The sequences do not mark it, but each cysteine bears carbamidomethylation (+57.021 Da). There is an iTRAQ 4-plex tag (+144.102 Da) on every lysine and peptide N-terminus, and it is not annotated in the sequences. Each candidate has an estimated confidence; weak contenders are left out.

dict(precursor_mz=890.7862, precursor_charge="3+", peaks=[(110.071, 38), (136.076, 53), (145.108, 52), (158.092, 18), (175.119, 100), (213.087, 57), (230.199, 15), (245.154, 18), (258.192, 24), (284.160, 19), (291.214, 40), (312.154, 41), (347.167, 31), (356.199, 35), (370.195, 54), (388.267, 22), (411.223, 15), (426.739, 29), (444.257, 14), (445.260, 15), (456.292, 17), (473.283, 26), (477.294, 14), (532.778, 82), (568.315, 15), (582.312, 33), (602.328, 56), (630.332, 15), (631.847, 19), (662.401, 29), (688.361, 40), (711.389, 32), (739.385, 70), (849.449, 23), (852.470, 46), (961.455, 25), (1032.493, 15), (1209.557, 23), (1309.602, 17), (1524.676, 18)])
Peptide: SLQEHLPDVVVYNAGTDVLEGDR
Reliability: very high
Molecular formula: C113[13C]3H184N31[15N]O40 | Monoisotopic mass: 2669.3419 Da | Mass error: -1.9 ppm | Intensity explained: 73% | Backbone bonds with an ion: 13 of 22 | Source protein: Histone deacetylase 11 (Hdac11, Q91WA3) | Taxon: Mus musculus | Observed mass: 2669.337 Da | Order taken from the database: S1-Q3, P7-D8, Y12-N13, G15-D17, V18-E20, G21-D22
Peak labels:
110.071: H immonium
136.076: Y immonium
145.108: intact tag
158.092: y1-NH3
175.119: y1
213.087: internal-PD
312.154: internal-PDV
347.167: y3
370.195: b5++
411.223: internal-PDVV
426.739: b6++
473.283: b3
532.778: b8++
582.312: b9++
602.328: b4
631.847: b10++
688.361: y6
711.389: a5
739.385: b5
852.470: b6
961.455: y9
1032.493: y10
1309.602: y12

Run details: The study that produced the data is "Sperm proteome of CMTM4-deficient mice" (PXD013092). Organism of origin: Mus musculus. The digesting enzyme was trypsin. The experiment used Q Exactive as its mass spectrometer.